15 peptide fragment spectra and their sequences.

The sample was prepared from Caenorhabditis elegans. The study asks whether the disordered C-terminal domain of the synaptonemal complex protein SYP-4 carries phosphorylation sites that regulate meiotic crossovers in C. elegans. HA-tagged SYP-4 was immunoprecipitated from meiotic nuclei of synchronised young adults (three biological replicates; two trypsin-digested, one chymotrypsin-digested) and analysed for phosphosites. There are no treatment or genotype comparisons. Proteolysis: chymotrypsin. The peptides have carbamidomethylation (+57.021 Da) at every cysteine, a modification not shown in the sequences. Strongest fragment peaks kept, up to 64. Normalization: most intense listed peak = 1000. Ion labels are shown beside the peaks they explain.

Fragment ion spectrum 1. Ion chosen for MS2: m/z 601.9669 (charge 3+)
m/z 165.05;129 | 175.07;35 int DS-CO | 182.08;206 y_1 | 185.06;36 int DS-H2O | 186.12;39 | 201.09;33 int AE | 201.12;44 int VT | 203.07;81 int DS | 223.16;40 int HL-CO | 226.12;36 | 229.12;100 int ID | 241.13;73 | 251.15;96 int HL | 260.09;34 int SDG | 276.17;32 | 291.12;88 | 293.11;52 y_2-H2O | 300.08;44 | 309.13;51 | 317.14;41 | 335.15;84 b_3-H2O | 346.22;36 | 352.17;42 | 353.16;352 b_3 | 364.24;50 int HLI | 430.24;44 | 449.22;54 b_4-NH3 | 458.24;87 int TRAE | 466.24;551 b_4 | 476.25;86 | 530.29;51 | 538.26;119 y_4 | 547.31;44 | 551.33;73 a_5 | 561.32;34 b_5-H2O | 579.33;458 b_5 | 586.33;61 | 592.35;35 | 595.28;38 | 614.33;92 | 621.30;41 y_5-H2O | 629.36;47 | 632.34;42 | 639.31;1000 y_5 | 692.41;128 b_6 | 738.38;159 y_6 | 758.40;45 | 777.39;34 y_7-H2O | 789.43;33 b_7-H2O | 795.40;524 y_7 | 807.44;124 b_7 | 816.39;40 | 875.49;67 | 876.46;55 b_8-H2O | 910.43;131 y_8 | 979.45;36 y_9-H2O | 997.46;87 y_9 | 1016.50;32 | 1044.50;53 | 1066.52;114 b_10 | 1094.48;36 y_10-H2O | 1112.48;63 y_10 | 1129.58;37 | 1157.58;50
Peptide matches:
  NTHLIIDSDGVTRAEY [near certain]
Mods: none
Bond coverage: 11 of 15
Protein's organism: Caenorhabditis elegans

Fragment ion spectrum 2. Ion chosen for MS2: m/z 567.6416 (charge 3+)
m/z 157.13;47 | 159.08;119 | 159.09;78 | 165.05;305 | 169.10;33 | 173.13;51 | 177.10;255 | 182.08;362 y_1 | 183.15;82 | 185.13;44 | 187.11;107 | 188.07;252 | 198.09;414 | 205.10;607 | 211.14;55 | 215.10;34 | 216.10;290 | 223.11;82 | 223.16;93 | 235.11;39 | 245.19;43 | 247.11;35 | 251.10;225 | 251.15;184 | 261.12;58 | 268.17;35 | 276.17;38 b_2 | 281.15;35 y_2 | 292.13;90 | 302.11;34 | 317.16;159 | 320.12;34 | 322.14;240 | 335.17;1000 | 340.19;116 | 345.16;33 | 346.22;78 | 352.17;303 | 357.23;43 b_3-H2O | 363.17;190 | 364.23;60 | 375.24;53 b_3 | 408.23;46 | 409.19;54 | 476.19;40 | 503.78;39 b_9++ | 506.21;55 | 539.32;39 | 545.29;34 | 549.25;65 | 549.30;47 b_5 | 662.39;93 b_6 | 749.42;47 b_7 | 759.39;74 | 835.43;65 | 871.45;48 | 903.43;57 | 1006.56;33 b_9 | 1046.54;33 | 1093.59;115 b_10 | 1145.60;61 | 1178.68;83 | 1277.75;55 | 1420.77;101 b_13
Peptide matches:
  KFVSSISKESIVDVY [very likely]
Mods: none
Bond coverage: 9 of 14
Protein's organism: Caenorhabditis elegans

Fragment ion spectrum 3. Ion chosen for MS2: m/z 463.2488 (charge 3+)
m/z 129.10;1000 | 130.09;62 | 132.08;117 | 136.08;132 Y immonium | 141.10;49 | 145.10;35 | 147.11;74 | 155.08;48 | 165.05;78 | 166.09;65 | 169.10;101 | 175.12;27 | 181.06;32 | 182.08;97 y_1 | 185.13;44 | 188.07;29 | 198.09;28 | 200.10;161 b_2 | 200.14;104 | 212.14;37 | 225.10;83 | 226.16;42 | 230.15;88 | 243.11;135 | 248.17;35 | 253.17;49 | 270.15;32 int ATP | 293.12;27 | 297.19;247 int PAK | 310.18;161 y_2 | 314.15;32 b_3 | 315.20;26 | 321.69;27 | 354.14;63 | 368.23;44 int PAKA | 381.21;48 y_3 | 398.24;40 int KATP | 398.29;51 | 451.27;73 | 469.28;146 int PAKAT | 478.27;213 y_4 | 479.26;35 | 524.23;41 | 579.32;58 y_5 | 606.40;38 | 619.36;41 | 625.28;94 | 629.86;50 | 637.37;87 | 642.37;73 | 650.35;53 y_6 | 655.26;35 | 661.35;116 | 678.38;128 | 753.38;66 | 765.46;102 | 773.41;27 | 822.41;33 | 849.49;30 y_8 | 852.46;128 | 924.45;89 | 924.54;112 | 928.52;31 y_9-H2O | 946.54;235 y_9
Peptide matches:
  AQNQPAKATPAKY [near certain]
Mods: none
Bond coverage: 10 of 12
Protein's organism: Caenorhabditis elegans

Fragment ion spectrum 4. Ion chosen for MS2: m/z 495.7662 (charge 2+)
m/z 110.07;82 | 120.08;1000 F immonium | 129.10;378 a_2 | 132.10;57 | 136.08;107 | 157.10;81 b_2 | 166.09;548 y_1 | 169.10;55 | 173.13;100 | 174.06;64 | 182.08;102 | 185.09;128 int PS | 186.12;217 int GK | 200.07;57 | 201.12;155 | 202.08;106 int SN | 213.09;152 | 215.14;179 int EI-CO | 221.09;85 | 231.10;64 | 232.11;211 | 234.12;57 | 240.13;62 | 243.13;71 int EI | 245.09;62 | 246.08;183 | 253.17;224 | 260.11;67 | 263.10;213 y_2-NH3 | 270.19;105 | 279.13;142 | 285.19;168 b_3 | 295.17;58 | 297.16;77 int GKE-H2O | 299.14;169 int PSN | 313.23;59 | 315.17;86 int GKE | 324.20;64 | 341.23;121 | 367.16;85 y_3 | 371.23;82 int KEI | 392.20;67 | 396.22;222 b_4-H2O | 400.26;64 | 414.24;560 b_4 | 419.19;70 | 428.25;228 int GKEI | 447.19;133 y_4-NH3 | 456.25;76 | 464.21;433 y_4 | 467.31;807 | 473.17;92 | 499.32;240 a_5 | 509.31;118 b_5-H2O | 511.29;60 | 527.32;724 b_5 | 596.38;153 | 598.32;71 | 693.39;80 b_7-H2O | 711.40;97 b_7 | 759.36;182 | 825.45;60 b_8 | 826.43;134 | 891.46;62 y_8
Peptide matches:
  VGKEIPSNF [near certain]
Mods: none
Bond coverage: 8 of 8
Protein's organism: Caenorhabditis elegans

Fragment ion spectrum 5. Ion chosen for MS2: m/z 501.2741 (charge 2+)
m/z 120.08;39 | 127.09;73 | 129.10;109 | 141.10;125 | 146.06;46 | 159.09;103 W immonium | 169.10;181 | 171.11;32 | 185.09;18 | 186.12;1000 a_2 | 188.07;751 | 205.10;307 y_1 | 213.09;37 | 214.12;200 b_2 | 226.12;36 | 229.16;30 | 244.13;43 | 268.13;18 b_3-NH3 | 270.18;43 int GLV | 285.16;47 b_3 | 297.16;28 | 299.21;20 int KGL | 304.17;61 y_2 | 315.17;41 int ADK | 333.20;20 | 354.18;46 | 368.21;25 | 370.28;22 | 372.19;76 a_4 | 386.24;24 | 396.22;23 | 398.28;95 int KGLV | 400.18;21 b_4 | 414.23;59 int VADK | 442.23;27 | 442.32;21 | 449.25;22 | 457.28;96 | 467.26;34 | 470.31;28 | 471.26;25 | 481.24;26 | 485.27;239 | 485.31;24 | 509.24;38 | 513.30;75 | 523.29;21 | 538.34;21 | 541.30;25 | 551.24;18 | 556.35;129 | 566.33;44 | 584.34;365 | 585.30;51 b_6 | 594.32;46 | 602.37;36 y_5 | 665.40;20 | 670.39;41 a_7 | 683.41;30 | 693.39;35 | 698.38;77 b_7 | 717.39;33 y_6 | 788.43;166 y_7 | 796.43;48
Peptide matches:
  NVADKGLVW [near certain]
Mods: none
Bond coverage: 6 of 8
Protein's organism: Caenorhabditis elegans

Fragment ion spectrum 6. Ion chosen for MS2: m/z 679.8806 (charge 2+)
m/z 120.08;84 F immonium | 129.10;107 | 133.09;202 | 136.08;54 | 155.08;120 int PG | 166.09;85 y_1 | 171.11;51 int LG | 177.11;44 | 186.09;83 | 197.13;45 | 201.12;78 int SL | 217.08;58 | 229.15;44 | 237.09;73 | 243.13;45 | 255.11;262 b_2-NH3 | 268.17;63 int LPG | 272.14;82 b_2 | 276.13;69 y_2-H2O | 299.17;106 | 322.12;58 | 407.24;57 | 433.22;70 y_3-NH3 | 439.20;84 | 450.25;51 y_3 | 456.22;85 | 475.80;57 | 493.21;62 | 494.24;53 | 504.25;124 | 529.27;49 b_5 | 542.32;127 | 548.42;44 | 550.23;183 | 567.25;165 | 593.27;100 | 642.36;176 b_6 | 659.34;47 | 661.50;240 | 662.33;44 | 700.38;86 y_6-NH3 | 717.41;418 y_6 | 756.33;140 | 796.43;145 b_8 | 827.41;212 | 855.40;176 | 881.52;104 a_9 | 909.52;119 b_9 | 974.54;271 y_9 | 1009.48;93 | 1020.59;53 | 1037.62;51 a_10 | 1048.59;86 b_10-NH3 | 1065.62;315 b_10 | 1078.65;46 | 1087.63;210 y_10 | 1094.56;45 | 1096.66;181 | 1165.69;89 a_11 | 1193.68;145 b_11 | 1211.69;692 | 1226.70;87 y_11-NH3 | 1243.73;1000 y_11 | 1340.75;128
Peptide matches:
  DRLGSLPGIRQF [near certain]
Mods: none
Bond coverage: 9 of 11
Protein's organism: Caenorhabditis elegans

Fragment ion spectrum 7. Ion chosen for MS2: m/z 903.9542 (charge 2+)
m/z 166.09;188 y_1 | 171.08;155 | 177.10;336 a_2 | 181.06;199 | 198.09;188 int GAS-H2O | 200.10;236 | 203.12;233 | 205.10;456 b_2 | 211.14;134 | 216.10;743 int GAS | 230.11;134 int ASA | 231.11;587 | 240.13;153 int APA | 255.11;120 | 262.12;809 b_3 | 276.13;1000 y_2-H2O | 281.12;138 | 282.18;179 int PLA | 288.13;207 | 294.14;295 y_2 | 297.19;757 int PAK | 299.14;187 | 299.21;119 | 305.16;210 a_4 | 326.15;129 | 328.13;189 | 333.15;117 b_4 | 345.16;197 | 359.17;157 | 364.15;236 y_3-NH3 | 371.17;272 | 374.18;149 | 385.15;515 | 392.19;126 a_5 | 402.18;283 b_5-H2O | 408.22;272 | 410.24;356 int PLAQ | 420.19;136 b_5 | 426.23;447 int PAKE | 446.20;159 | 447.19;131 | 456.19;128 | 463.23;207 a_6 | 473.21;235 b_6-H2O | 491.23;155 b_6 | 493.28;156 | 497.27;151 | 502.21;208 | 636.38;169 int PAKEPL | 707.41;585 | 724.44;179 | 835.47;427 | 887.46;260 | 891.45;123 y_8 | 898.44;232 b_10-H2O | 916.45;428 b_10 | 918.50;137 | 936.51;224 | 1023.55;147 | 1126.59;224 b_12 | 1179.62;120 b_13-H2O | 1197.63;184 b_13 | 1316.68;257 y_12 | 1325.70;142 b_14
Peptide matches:
  GFGASAPAKEPLAQTSQF [near certain]
Mods: none
Bond coverage: 11 of 17
Protein's organism: Caenorhabditis elegans

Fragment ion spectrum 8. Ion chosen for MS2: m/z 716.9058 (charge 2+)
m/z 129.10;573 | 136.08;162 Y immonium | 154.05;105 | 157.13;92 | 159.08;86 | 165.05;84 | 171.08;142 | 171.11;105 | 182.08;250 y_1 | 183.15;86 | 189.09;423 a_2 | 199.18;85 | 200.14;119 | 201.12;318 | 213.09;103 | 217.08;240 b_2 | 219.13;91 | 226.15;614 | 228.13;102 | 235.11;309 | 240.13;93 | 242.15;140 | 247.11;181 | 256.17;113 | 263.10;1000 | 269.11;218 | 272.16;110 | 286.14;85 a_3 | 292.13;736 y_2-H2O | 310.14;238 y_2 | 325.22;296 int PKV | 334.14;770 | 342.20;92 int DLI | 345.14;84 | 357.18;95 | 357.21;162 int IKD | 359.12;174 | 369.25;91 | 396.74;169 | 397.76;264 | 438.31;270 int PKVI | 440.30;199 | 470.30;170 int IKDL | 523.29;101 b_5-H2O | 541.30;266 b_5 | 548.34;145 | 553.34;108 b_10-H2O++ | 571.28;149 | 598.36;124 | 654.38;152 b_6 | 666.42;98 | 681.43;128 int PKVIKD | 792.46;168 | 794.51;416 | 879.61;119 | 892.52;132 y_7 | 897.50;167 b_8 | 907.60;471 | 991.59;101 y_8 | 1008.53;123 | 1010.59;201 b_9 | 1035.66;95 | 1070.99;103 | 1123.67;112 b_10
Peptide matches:
  SEPKVIKDLIQY [near certain]
Mods: none
Bond coverage: 8 of 11
Protein's organism: Caenorhabditis elegans

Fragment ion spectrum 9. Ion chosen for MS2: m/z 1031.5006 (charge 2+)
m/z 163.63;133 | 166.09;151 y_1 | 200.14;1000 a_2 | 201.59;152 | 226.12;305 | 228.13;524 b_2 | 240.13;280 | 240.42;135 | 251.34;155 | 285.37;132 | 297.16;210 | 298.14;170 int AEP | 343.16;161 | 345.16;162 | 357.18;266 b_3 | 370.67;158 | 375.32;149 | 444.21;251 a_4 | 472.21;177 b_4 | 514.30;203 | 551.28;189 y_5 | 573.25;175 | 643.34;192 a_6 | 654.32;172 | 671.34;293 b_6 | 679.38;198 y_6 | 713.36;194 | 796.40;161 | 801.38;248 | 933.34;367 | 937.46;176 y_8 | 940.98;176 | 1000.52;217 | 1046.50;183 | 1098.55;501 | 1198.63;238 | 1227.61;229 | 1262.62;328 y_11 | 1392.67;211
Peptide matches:
  NIEDKAEPEVEEKKDAAF [near certain]
Mods: none
Bond coverage: 9 of 17
Protein's organism: Caenorhabditis elegans

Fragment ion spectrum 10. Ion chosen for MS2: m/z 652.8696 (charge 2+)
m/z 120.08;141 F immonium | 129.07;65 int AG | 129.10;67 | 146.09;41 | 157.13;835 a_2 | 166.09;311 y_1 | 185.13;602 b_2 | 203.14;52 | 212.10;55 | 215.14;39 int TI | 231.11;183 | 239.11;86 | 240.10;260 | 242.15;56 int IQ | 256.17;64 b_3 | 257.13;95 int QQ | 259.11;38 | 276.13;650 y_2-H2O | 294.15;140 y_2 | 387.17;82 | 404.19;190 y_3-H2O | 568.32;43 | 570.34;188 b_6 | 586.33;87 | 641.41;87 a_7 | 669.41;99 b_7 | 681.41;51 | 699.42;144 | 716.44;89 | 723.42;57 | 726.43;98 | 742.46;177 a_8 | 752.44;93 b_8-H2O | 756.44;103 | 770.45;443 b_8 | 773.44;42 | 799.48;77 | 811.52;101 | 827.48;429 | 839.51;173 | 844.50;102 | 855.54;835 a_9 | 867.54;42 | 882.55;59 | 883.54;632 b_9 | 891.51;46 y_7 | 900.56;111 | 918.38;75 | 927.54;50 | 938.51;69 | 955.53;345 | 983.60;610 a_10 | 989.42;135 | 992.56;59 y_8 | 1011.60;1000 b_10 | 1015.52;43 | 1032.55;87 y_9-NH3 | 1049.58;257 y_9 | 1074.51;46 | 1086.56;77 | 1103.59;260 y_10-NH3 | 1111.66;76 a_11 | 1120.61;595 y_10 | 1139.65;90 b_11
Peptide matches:
  ALAGTRVTIQQF [near certain]
Mods: none
Bond coverage: 10 of 11
Protein's organism: Caenorhabditis elegans

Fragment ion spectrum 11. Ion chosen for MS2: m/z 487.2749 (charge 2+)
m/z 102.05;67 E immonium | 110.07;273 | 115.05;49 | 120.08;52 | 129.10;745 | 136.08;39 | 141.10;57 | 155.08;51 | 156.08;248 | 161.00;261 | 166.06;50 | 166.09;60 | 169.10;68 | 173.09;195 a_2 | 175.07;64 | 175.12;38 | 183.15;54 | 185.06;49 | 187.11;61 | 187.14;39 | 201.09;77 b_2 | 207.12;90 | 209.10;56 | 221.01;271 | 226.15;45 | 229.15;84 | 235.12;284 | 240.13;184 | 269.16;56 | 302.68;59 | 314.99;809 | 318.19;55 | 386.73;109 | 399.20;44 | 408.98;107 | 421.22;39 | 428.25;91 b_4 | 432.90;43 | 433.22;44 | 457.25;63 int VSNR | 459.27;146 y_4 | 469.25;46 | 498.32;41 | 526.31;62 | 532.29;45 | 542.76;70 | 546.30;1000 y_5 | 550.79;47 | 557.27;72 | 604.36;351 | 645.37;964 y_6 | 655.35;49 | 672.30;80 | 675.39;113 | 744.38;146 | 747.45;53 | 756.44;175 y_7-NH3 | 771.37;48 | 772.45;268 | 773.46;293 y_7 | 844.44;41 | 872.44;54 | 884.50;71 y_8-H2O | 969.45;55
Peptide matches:
  AEKVSNRGL [near certain]
Mods: none
Bond coverage: 4 of 8
Protein's organism: Caenorhabditis elegans

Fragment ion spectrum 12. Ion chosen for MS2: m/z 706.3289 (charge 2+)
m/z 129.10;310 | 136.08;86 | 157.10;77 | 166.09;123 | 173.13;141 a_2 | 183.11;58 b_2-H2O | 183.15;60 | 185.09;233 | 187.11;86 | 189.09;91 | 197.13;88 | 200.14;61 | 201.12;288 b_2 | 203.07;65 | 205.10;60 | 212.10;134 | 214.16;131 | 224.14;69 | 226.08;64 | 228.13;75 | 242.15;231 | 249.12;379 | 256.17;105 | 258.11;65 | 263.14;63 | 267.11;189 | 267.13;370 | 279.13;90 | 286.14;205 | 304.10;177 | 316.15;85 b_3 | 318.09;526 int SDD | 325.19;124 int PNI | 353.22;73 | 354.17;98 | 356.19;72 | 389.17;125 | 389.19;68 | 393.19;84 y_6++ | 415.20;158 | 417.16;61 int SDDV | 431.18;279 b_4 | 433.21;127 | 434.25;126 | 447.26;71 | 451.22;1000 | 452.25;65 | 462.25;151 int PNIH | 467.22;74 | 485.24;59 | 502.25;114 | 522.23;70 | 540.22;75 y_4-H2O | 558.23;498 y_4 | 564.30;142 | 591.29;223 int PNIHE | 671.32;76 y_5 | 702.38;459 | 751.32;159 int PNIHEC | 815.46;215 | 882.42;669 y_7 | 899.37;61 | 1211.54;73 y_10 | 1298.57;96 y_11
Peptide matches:
  ISDDVPNIHECL [near certain]
Mods: only the fixed ones
Bond coverage: 8 of 11
Protein's organism: Caenorhabditis elegans

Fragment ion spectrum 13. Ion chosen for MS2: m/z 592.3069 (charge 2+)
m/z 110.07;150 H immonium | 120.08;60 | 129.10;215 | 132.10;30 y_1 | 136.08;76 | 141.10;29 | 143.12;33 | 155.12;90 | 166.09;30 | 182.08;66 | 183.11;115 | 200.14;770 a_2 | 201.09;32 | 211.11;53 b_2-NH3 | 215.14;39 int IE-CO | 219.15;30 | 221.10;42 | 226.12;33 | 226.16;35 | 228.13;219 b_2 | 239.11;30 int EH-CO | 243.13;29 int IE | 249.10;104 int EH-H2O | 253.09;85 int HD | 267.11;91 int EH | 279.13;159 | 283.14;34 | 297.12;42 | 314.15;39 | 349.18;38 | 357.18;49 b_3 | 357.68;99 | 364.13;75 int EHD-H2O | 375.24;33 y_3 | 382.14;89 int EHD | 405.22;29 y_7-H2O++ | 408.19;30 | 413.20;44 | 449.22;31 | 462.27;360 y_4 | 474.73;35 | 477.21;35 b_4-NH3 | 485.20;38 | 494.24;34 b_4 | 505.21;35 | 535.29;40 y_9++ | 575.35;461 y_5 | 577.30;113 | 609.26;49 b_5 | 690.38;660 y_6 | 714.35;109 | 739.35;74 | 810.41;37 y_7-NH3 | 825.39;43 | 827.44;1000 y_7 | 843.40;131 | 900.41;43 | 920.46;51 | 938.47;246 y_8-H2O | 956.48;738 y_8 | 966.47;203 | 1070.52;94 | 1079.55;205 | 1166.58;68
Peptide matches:
  NIEHDISSRL [near certain]
Mods: none
Bond coverage: 8 of 9
Protein's organism: Caenorhabditis elegans

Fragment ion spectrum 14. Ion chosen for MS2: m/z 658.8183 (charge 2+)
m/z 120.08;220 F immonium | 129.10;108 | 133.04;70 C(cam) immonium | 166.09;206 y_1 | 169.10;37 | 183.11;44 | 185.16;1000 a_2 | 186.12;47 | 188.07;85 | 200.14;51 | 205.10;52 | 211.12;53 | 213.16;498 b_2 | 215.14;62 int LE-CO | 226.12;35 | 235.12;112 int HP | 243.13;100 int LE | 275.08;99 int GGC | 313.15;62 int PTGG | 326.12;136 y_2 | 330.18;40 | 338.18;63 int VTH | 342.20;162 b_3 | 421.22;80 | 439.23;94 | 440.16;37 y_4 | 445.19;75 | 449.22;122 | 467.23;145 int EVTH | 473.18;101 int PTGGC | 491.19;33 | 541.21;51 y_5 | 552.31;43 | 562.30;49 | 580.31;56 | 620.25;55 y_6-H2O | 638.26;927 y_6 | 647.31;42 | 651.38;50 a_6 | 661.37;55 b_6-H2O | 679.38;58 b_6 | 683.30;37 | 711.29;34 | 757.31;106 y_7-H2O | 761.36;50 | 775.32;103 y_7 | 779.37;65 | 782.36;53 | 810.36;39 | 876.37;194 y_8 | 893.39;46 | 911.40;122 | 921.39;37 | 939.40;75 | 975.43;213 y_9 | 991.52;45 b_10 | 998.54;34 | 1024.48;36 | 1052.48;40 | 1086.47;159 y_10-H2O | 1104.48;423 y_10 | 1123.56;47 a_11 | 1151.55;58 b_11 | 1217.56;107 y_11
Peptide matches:
  VLEVTHPTGGCF [near certain]
Mods: only the fixed ones
Bond coverage: 10 of 11
Protein's organism: Caenorhabditis elegans

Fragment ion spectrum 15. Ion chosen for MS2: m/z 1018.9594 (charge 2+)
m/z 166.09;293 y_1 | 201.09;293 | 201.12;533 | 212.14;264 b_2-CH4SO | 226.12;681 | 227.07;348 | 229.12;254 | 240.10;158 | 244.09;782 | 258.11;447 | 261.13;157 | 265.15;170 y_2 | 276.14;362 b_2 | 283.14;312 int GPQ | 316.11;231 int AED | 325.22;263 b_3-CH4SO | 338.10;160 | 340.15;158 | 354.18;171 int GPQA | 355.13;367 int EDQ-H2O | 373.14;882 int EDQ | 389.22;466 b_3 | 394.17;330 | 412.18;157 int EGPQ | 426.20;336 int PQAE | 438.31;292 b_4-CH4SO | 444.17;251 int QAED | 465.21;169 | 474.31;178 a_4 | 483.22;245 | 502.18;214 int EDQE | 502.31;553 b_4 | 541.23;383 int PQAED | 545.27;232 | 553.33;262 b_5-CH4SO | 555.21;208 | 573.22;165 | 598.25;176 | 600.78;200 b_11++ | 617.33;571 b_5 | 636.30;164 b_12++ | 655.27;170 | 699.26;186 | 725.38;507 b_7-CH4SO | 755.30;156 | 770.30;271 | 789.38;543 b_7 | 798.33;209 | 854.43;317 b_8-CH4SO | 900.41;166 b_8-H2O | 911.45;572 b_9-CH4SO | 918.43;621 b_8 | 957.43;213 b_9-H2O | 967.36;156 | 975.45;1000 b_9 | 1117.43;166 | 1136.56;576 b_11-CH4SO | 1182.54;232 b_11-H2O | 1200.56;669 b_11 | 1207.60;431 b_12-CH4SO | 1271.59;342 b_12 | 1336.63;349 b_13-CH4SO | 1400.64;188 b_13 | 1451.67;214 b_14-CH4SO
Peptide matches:
  KM(ox)IIDGDEGPQAEDQEVF [near certain]
Mods: oxidation on M2
Bond coverage: 12 of 17
Protein's organism: Caenorhabditis elegans